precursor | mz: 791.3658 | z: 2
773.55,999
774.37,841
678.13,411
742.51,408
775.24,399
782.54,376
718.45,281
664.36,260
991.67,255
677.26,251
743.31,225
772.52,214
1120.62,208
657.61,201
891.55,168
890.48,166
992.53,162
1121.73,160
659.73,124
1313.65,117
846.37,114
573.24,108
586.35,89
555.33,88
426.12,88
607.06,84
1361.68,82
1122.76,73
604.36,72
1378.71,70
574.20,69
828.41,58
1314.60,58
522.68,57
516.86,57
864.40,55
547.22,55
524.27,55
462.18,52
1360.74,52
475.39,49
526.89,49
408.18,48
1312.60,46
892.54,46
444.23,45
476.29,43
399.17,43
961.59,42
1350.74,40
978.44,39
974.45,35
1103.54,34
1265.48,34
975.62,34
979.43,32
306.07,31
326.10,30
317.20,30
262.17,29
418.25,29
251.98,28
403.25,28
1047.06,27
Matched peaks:
| m/z | ion |
|---|---|
| 317.20 | y3 |
| 418.25 | y4 |
| 444.23 | b5-H2O |
| 462.18 | b5 |
| 475.39 | y5 |
| 573.24 | b6-H2O |
| 586.35 | y6-H2O |
| 604.36 | y6 |
| 664.36 | a7 |
| 718.45 | y7 |
| 772.52 | y8-NH3 |
| 782.54 | parent-H2O(2+) |
| 846.37 | b9-H2O |
| 864.40 | b9 |
| 890.48 | y9 |
| 961.59 | b10-NH3 |
| 974.45 | y10-NH3 |
| 978.44 | b10 |
| 991.67 | y10 |
| 992.53 | y10 iso1 |
| 1103.54 | y11-NH3 |
| 1120.62 | y11 |
| 1121.73 | y11 iso1 |
| 1265.48 | b13 |
| 1360.74 | b14-H2O |
| 1361.68 | b14-NH3 |
| 1378.71 | b14 |
Proposed peptides:
  SGSTEETTANT[Formyl]GTIGK | fairly confident, 85%
Elemental formula: C62H104N18O30 | Mass error: +0.3 ppm | Share of listed intensity explained: 36% | Backbone bonds with an ion: 9 of 15 | Source protein: Transcription initiation factor TFIID subunit 14 (TAF14, P35189) | Location: 134-149 | Order not fixed by the main ion series: S1-E5, T8-A9, G15-K16

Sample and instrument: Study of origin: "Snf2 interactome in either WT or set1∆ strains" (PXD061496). The specimen is from Saccharomyces cerevisiae. Sample details: material: Snf2-GFP affinity purification; extract: GFP nanobody pull-down, in-gel trypsin digest. Digested with trypsin. Data were collected on Orbitrap Fusion. Low-resolution MS/MS; allow 0.5 m/z on fragment masses.